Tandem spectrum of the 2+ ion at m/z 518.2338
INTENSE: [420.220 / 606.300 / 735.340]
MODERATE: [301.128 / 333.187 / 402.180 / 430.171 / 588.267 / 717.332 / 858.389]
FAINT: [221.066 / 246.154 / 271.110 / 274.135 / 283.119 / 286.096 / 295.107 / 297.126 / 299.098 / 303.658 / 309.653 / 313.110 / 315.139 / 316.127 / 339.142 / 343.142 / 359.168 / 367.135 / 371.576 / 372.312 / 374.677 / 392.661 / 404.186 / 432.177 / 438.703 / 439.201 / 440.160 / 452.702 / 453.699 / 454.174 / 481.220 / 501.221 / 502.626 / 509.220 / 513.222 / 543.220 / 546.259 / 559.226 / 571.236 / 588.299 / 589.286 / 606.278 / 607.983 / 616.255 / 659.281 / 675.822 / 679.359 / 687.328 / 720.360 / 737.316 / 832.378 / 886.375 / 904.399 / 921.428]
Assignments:
| m/z | ion |
|---|---|
| 246.154 | y2 |
| 333.187 | y3 |
| 420.220 | y4 |
| 606.300 | y5 |
| 303.658 | y5++ |
| 735.340 | y6 |
| 921.428 | y7 |
| 301.128 | b3 |
| 430.171 | b4 |
| 616.255 | b5 |
| 588.299 | y5-H2O |
| 717.332 | y6-H2O |
| 359.168 | y6-H2O++ |
| 904.399 | y7-NH3 |
| 452.702 | y7-NH3++ |
| 481.220 | y8-NH3++ |
| 283.119 | b3-H2O |
| 402.180 | a4 |
| 316.127 | internal-WE |
| 559.226 | internal-GWEW |
Top candidate: GGWEWSSAR
Confidence in the match: very strong
Competing matches: none
Mods: none
Chemical formula: C46H62N14O14
Monoisotopic mass: 1034.4570 Da
Precursor mass error: -3.8 ppm
Source protein: Beta/gamma crystallin family protein (CCNA_01076, A0A0H3C6F3)
Location: 66-74
Protein's organism: Caulobacter vibrioides
Neutral mass: 1034.453 Da
Stretches of unproven order: A8-R9

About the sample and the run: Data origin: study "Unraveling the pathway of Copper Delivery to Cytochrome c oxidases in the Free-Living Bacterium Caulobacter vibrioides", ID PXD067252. In terms of species, the sample is from Caulobacter vibrioides NA1000. Recorded for this sample: strain: NA1000; material: whole cells. The proteins underwent trypsin digestion. Spectrometer: timsTOF Pro.